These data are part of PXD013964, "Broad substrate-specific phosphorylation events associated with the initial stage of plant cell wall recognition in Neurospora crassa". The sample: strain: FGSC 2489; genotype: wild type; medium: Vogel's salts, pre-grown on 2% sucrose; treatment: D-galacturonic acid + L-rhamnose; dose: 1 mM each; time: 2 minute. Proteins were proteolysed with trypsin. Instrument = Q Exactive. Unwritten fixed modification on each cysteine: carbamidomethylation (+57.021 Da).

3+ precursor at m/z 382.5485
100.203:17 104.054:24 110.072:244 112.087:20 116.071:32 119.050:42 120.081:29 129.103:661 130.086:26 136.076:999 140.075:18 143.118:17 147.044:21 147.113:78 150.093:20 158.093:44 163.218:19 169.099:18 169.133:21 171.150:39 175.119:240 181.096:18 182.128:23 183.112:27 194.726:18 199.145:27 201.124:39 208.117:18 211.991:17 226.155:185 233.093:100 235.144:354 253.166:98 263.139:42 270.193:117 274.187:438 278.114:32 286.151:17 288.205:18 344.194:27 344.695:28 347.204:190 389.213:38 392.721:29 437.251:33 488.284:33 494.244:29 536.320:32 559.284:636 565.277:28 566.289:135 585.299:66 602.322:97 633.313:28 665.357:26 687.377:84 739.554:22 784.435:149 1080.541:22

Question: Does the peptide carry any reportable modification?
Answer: Nope.

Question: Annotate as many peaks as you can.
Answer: 112.087 [Imm-R-NH3], 136.076 [Imm-Y], 158.093 [y1-NH3], 175.119 [y1], 226.155 [PK internal], 235.144 [a2], 263.139 [b2], 344.194 [y6²⁺], 347.204 [y3], 392.721 [y7²⁺], 488.284 [YVPK internal], 559.284 [y5], 687.377 [y6], 784.435 [y7]

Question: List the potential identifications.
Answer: VYVPKPDATR
Certainty: 0.99

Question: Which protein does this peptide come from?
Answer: Imidazole glycerol phosphate synthase hisHF (his-6, Q1K5X9), residues 407 to 416.

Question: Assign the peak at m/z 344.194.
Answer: Identity of m/z 344.194: y6²⁺ - the last 6 residues (KPDATR), charge 2+.

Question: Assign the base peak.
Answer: m/z 136.076: Imm-Y, the immonium ion of tyrosine.

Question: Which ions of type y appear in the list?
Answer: y1, y3, y5, y6 and y7.